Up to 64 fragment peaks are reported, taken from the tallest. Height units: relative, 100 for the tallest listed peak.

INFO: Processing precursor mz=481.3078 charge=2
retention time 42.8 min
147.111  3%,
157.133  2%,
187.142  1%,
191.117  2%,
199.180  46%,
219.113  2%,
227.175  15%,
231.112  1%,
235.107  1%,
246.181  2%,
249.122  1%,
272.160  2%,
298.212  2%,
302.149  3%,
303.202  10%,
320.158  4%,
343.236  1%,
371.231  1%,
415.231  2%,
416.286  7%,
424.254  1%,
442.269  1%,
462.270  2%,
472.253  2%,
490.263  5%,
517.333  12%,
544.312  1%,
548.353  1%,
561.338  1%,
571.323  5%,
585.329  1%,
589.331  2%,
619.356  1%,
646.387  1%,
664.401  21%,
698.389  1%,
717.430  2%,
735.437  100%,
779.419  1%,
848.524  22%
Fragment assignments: {"y7+": 735.437, "a2+": 199.180, "y8+": 848.524, "y6+": 664.401, "b2+": 227.175, "y5+": 517.333, "y3+": 303.202, "y4+": 416.286, "int(AFT)": 320.158, "y1+": 147.111, "int(AFT-H2O)": 302.149, "b3+": 298.212, "y2+": 246.181, "y7-H2O+": 717.430, "int(AF-CO)": 191.117, "int(TLG)": 272.160, "int(AF)": 219.113, "y6-H2O+": 646.387, "int(TLGV)": 371.231, "int(FT)": 249.122, "int(FT-H2O)": 231.112}
Leading candidate: LLAFTLGVK 99%
PTMs: none
Molecular formula: C47H80N10O11
Calculated monoisotopic mass: 960.6008 Da
Matched intensity: 88%
Peptide ends: one end was not made by the enzyme
Residues the ladder does not order: none

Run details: The biological material was derived from Arabidopsis thaliana. Experimental condition: material: cell suspension culture; extract: GSrhino affinity purification, on-bead digest. The peptides come from proteins digested with trypsin. Acquisition was done on Q Exactive.